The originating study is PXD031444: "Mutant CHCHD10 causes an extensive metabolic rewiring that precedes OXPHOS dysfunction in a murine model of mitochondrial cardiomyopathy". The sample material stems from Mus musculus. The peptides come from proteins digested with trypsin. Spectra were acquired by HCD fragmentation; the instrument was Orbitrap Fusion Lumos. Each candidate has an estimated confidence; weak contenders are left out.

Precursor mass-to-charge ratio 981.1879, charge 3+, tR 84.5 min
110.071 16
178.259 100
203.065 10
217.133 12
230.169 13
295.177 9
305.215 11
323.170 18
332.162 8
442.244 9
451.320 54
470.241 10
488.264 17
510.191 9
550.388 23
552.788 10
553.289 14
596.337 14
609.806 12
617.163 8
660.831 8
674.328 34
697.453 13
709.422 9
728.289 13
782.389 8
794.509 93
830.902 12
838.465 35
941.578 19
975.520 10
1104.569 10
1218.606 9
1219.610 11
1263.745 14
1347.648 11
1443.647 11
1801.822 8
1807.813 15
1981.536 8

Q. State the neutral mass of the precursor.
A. In daltons, 2940.542, from (m/z − 1.00728) × 3.

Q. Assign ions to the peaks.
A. y(1) (451.320), y(2) (550.388), y(3) (697.453), y(4) (794.509), y(5) (941.578), y(9) (1263.745), b(2) (596.337), b(3) (709.422), b(4) (838.465), b(5) (975.520), b(5)++ (488.264), b(6) (1104.569), b(6)++ (552.788), b(7) (1218.606), b(7)++ (609.806), b(8) (1347.648), b(8)++ (674.328), b(11)-H2O++ (830.902), int. PGPA (323.170), int. PFS (332.162), int. PGPAF (470.241), int. EHEN (510.191), imm(H) (110.071), cleaved tag (305.215), b(7) iso1 (1219.610)

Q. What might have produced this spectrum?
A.
1. (+304.21)-YQLEHENEPFSPGPAFPFVK(+304.21) (99%)

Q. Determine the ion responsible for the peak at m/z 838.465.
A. m/z 838.465 is due to b(4), that is, the first 4 residues (YQLE), charge 1+.

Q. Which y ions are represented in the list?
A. y1, y2, y3, y4, y5 and y9.